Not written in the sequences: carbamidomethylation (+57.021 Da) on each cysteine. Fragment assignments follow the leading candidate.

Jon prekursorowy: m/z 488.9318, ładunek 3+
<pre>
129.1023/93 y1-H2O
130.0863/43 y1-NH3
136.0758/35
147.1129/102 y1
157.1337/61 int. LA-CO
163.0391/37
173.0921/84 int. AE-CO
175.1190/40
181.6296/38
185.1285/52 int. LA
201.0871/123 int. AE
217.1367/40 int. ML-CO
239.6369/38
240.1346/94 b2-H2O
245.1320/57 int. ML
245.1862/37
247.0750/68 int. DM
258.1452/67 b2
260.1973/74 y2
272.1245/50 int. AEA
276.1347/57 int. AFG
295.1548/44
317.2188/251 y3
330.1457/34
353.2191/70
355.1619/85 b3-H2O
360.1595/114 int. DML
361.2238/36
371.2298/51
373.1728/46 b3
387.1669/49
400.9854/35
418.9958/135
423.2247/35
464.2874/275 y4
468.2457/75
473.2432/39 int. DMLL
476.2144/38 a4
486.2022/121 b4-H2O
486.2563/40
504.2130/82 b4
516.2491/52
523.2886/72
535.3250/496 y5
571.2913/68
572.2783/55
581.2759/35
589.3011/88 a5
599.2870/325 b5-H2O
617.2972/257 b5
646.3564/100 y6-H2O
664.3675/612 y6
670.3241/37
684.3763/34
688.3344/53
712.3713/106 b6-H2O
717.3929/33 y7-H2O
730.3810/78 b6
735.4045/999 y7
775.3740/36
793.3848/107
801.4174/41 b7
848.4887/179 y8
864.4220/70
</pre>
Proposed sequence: EKDMLLAEAFGLK
Estimated probability: 99%
Molecular formula: C66H109N15O20S; Backbone bonds with an ion: 11 of 12

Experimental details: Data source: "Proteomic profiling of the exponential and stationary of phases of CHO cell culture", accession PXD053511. Derived from Cricetulus griseus. Sample details: strain: CHO-K1GS (non-antibody producing); material: cell pellet; medium: CD FortiCHO with 4 mM L-glutamine; treatment: cycloheximide before harvest; dose: 100 µg/ml for 5 min; time: 96 h (exponential phase). Digestion of the proteins employed trypsin. Tandem mass spectra were obtained on Orbitrap Eclipse by means of HCD fragmentation.